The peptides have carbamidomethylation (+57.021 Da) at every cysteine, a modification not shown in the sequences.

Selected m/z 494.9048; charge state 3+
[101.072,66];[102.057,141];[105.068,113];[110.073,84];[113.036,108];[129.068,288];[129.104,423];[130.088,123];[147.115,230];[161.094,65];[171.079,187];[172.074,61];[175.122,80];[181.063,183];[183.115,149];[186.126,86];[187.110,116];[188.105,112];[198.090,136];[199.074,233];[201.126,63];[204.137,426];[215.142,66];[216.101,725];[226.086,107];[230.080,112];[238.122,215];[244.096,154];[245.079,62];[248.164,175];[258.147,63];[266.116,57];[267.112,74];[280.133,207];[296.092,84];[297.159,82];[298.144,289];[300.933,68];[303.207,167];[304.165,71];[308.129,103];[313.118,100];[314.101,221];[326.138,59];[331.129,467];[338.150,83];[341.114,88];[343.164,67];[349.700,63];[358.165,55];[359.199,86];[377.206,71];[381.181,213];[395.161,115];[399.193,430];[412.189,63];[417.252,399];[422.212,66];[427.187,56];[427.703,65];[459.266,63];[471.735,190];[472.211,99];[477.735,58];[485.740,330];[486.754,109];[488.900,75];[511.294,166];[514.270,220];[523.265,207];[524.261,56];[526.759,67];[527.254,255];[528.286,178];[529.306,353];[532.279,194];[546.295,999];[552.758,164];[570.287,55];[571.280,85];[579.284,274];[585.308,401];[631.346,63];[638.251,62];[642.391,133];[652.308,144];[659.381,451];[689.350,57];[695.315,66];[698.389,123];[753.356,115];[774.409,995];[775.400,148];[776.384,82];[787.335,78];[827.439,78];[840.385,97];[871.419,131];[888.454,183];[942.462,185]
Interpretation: DQVSQ[Ammonia-loss]DEIAHETK (confidence 0.65)
Ion assignments:
  147.115 y1 +K
  248.164 y2 +T
  377.206 y3 +E
  514.270 y4 +H
  585.308 y5 +A
  698.389 y6 +I
  349.700 y6 2+
  827.439 y7 +E
  942.462 y8 +D
  471.735 y8 2+
  527.254 y9 2+ +Q[Ammonia-loss]
  244.096 b2 +DQ
  343.164 b3 +V
  129.104 y1-H2O
  130.088 y1-NH3
  359.199 y3-H2O
  226.086 b2-H2O
  326.138 b3-NH3
  412.189 b4-H2O
  638.251 b6-H2O
  216.101 a2
  488.900 parent-H2O 3+
  280.133 int(VSQ[Ammonia-loss]-H2O)
  296.092 int(SQ[Ammonia-loss]D-H2O)
  298.144 int(VSQ[Ammonia-loss])
  314.101 int(SQ[Ammonia-loss]D)
  338.150 int(AHE)
  358.165 int(DEI)
  101.072 imm. Q
  102.057 imm. E
  110.073 imm. H

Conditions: The sample: material: bacterial cells; medium: meat simulation medium; time: exponential growth phase. The digesting enzyme was trypsin. Instrument = Q Exactive HF-X; fragmentation = HCD.